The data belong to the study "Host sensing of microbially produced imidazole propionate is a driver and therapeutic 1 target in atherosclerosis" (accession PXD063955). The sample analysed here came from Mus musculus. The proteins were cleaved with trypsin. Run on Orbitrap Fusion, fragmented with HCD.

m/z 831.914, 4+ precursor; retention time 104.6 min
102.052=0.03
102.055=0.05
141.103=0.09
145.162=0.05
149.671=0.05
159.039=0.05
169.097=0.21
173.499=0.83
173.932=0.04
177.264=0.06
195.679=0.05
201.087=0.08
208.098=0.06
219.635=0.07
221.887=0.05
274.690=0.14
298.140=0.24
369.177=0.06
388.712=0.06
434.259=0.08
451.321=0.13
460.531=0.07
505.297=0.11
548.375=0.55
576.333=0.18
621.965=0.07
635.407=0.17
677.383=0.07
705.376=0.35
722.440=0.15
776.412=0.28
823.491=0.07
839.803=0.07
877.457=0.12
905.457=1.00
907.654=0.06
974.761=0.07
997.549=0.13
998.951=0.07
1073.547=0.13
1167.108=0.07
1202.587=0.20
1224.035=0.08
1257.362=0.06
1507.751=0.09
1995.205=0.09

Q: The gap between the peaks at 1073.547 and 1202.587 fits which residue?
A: Here the gap is 129.040, a match for glutamate (E) with its residue mass of 129.043.

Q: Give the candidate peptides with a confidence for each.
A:
* (tmtpro)-EAAEAEPAEPSSPAAEAEGASASSTSSPK(tmtpro)	high

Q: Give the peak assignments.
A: 451.321 = y1 | 548.375 = y2 | 274.690 = y2^2 | 635.407 = y3 | 722.440 = y4 | 823.491 = y5 | 997.549 = y7 | 434.259 = b1 | 505.297 = b2 | 576.333 = b3 | 705.376 = b4 | 776.412 = b5 | 905.457 = b6 | 1073.547 = b8 | 1202.587 = b9 | 677.383 = a4 | 877.457 = a6 | 141.103 = internal PA-28 | 169.097 = internal PA | 201.087 = internal AE | 298.140 = internal AEP | 369.177 = internal AEPA | 102.055 = imm. E

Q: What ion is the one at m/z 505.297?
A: m/z 505.297 is identified as b2, representing the first 2 residues (EA), charge 1+.

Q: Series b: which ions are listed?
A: b1, b2, b3, b4, b5, b6, b8 and b9.

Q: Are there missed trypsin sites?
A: Missed cleavages: none.

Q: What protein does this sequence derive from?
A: Myristoylated alanine-rich C-kinase substrate (Marcks, P26645), residues 102 to 130.